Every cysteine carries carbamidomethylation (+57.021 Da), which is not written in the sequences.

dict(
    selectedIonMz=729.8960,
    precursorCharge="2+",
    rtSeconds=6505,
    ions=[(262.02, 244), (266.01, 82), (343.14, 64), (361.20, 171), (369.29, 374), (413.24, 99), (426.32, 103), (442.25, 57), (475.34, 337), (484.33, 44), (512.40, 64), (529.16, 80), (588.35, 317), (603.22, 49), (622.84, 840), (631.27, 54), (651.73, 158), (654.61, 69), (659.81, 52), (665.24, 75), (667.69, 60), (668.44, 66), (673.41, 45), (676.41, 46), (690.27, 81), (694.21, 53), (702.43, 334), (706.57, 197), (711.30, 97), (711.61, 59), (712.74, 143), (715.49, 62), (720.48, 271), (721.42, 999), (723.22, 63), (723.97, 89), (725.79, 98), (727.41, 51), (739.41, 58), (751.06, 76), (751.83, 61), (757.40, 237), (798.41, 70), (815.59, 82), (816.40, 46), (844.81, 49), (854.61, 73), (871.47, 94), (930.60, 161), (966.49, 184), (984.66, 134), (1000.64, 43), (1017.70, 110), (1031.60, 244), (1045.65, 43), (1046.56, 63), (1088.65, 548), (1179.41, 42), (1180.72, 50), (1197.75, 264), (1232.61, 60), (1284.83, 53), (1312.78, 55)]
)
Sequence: GVVDASDLNLNVSR (0.99)
PTMs: none; Molecular formula: C60H103N19O23; Theoretical neutral mass: 1457.7474 Da; Mass error: +20.6 ppm; Explained intensity: 36%; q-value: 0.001
Ions assigned: 361.20 -> y3, 442.25 -> b5, 475.34 -> y4, 588.35 -> y5, 702.43 -> y6, 739.41 -> b8-H2O, 757.40 -> b8, 798.41 -> y7-NH3, 815.59 -> y7, 816.40 -> y7 isotope, 871.47 -> b9, 930.60 -> y8, 966.49 -> b10-H2O, 984.66 -> b10, 1000.64 -> y9-NH3, 1017.70 -> y9, 1088.65 -> y10, 1180.72 -> b12-NH3, 1197.75 -> b12

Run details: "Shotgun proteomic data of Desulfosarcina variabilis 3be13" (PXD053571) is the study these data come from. Taxonomy: Desulfosarcina variabilis str. Montpellier. The sample: strain: 3be13; material: cell pellet. Enzymatic digestion was performed using trypsin. Spectra were acquired on Bruker Daltonics amaZon series. Fragment m/z values are accurate only to about 0.5.